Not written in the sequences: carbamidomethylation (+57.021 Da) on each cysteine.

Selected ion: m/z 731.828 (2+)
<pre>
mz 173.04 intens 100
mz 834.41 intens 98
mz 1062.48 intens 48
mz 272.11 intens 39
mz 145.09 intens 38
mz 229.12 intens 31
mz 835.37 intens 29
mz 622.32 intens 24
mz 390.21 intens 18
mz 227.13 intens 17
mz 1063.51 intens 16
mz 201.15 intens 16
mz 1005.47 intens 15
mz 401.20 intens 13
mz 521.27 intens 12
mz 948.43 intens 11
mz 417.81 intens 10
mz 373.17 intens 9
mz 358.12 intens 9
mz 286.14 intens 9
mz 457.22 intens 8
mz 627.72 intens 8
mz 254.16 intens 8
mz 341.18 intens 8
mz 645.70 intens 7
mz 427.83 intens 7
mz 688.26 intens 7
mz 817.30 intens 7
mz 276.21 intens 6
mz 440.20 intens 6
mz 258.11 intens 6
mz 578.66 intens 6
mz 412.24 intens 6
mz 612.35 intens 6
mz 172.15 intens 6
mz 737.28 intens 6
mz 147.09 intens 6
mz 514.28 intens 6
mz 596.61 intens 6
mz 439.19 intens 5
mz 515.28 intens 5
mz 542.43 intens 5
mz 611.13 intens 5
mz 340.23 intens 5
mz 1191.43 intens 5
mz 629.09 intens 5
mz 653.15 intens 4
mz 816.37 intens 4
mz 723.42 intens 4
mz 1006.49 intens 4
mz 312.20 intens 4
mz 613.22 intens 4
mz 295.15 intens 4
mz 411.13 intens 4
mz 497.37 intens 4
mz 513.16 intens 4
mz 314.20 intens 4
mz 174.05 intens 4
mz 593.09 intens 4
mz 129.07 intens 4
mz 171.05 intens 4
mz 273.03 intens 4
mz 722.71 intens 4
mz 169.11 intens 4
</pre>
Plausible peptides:
1. TAVEGGNPDTMNEK	0.99
Modified residues: none | Elemental formula: C58H95N17O25S | Theoretical neutral mass: 1461.6406 Da | Matched intensity: 70% | Bonds covered: 12 of 13 | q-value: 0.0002
Matched peaks:
<pre>
mz 173.04 intens 100 = b2+
mz 834.41 intens 98 = y7+
mz 1062.48 intens 48 = y10+
mz 272.11 intens 39 = b3+
mz 145.09 intens 38 = a2+
mz 229.12 intens 31 = ?
mz 835.37 intens 29 = y7+ M+1
mz 622.32 intens 24 = y5+
mz 390.21 intens 18 = y3+
mz 227.13 intens 17 = ?
mz 1063.51 intens 16 = y10+ M+1
mz 201.15 intens 16 = ?
mz 1005.47 intens 15 = y9+
mz 401.20 intens 13 = b4+
mz 521.27 intens 12 = y4+
mz 948.43 intens 11 = y8+
mz 417.81 intens 10 = y7++
mz 373.17 intens 9 = y3-NH3+ or a4+
mz 358.12 intens 9 = ?
mz 286.14 intens 9 = ?
mz 457.22 intens 8 = ?
mz 627.72 intens 8 = ?
mz 254.16 intens 8 = b3-H2O+
mz 341.18 intens 8 = ?
mz 645.70 intens 7 = ?
mz 427.83 intens 7 = ?
mz 688.26 intens 7 = ?
mz 817.30 intens 7 = y7-NH3+
mz 276.21 intens 6 = y2+
mz 440.20 intens 6 = b5-H2O+
mz 258.11 intens 6 = y2-H2O+
mz 578.66 intens 6 = ?
mz 412.24 intens 6 = ?
mz 612.35 intens 6 = b7-NH3+
mz 172.15 intens 6 = ?
mz 737.28 intens 6 = y6+
mz 147.09 intens 6 = y1+
mz 514.28 intens 6 = ?
mz 596.61 intens 6 = ?
mz 439.19 intens 5 = ?
mz 515.28 intens 5 = b6+
mz 542.43 intens 5 = ?
mz 611.13 intens 5 = ?
mz 340.23 intens 5 = ?
mz 1191.43 intens 5 = y11+
mz 629.09 intens 5 = ?
mz 653.15 intens 4 = ?
mz 816.37 intens 4 = y7-H2O+
mz 723.42 intens 4 = ?
mz 1006.49 intens 4 = y9+ M+1
mz 312.20 intens 4 = ?
mz 613.22 intens 4 = ?
mz 295.15 intens 4 = ?
mz 411.13 intens 4 = ?
mz 497.37 intens 4 = b6-H2O+
mz 513.16 intens 4 = ?
mz 314.20 intens 4 = ?
mz 174.05 intens 4 = ?
mz 593.09 intens 4 = ?
mz 129.07 intens 4 = y1-H2O+
mz 171.05 intens 4 = ?
mz 273.03 intens 4 = ?
mz 722.71 intens 4 = ?
mz 169.11 intens 4 = ?
</pre>

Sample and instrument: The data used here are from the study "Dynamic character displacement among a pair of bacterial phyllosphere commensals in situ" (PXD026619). Species in the dataset: Rhizobium sp. Leaf68 and Sphingomonas sp. Leaf257. The sample was digested using trypsin. For these measurements the instrument was Orbitrap Fusion and fragmentation was done by HCD. Low-resolution MS/MS; allow 0.5 m/z on fragment masses.